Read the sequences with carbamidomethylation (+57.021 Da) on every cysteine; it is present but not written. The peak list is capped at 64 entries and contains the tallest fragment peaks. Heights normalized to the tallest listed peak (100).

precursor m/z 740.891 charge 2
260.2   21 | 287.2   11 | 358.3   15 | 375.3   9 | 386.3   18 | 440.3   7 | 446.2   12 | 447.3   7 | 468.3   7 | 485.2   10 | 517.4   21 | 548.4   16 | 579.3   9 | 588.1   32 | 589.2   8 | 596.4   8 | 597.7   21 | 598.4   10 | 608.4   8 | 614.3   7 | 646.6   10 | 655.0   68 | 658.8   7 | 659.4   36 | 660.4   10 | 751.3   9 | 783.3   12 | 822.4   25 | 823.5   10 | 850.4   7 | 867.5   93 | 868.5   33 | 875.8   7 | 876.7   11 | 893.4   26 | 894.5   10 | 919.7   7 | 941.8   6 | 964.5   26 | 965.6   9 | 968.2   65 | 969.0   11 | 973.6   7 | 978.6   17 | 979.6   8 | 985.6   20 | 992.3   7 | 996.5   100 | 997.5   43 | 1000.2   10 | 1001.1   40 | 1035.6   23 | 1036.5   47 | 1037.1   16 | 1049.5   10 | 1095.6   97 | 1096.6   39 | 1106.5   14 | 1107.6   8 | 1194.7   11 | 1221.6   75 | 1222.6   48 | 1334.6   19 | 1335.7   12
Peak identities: 260.2: y2, 375.3: y3, 446.2: y4, 517.4: y5, 659.4: y7, 867.5: y9, 996.5: y10, 1095.6: y11, 548.4: y11++, 1194.7: y12, 655.0: y13++, 287.2: b3, 386.3: b4, 485.2: b5, 614.3: b6, 751.3: b7, 822.4: b8, 893.4: b9, 964.5: b10, 1035.6: b11, 1106.5: b12, 1221.6: b13, 1334.6: b14, 850.4: y9-NH3, 978.6: y10-H2O, 468.3: b5-NH3, 596.4: b6-H2O, 358.3: a4, 660.4: y7 isotope, 823.5: b8 isotope, 868.5: y9 isotope, 894.5: b9 isotope, 965.6: b10 isotope, 997.5: y10 isotope, 1096.6: y11 isotope, 1107.6: b12 isotope, 1222.6: b13 isotope, 1335.7: b14 isotope
Possible identities:
- TANVVEHAAAAADLK (confident)
Modifications: none
Chemical formula: C63H105N19O22
Monoisotopic mass: 1479.7682 Da
Explained intensity: 72%
Bonds covered: 13 of 14
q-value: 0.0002
Organism: Bdellovibrio bacteriovorus
Residues the ladder does not order: T1-A2

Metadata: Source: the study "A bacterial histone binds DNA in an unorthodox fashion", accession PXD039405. Experimental condition: organism: Bdellovibrio bacteriovorus; material: cells; extract: sucrose gradient top fraction (soluble cytosolic proteins); method: LTQ Orbitrap Velos, CID, 120 min stepped gradient. Digestion was done with trypsin. Peptide fragmentation: CID. MS2 resolution: low (0.5 m/z tolerance).